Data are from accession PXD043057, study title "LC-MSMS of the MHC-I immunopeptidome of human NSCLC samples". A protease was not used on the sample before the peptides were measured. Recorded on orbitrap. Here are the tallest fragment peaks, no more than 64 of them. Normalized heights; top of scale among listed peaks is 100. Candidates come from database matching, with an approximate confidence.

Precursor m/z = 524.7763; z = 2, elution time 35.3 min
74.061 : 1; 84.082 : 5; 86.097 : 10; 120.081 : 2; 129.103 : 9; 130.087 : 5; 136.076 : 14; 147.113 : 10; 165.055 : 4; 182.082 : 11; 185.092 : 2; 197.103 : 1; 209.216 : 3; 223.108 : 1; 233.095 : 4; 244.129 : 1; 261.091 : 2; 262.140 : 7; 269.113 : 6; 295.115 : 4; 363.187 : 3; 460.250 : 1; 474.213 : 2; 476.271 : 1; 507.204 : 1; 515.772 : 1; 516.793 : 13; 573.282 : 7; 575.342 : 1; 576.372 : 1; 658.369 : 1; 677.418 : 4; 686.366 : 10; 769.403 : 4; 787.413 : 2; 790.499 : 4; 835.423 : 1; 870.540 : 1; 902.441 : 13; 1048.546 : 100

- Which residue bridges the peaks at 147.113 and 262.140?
  The observed gap, 115.027, agrees with the residue mass of aspartate (D), 115.027.

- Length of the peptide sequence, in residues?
  The peptide has 9 residues.

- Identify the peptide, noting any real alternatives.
  1) GRMEVLTDK (almost certain)

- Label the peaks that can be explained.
  - 1048.546: precursor
- 902.441: b8
- 686.366: b6
- 86.097: Imm-L/I
- 147.113: y1
- 129.103: y1-H2O
- 573.282: b5
- 262.140: y2
- 84.082: Imm-K-NH3
- 130.087: y1-NH3
- 769.403: b7-H2O
- 363.187: y3
- 787.413: b7
- 474.213: b4
- 515.772: precursor-H2O++
- 244.129: y2-H2O
- 74.061: Imm-T
- 658.369: a6
- 476.271: y4
- 835.423: y7
- 575.342: y5
- 197.103: b2-NH3

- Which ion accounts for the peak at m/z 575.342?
  The ion y5 accounts for m/z 575.342: the last 5 residues (VLTDK), charge 1+.

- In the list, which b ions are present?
  b4, b5, b6, b7 and b8.

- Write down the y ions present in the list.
  y1, y2, y3, y4, y5 and y7.